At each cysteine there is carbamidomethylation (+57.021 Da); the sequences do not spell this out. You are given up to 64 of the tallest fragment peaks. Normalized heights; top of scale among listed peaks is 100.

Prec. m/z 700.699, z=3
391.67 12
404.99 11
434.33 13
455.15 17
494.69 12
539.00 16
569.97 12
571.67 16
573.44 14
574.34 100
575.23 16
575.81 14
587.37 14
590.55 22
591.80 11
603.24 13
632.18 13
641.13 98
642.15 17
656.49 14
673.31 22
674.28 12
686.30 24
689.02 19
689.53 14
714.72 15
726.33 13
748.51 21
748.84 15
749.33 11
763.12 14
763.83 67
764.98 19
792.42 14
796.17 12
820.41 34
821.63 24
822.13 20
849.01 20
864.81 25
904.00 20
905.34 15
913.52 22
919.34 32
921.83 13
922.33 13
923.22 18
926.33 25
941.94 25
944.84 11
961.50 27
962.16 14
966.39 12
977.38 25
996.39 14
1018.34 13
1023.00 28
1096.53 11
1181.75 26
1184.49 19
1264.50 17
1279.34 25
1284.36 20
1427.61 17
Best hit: YIQTVWGLGYVFVPDGSKA
ID confidence: fairly high, 90%
Other possibilities: none close
Modified residues: none
Bond coverage: 8 of 18
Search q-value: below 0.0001
Protein match: DNA-binding dual transcriptional regulator OmpR (ompR, P0AA18)
Measured neutral mass: 2099.075 Da
Stretches of unproven order: Y1-V5, W6-L8, P14-S17, K18-A19
Marked peaks: 574.34 is y6; 673.31 is y7; 820.41 is y8; 919.34 is y9; 748.51 is y14^2; 961.50 is b8; 1018.34 is b9; 1181.75 is b10; 641.13 is b11^2; 1427.61 is b12; 714.72 is b12^2; 763.83 is b13^2; 941.94 is b17^2; 587.37 is b5-H2O; 575.23 is y6 13C; 674.28 is y7 13C

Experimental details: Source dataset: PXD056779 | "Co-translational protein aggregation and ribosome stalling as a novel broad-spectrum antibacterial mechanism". The specimen is from Escherichia coli. Recorded for this sample: material: cells. Protein cleavage by trypsin. Instrument used: LTQ Orbitrap Elite. MS2 resolution: low (0.5 m/z tolerance).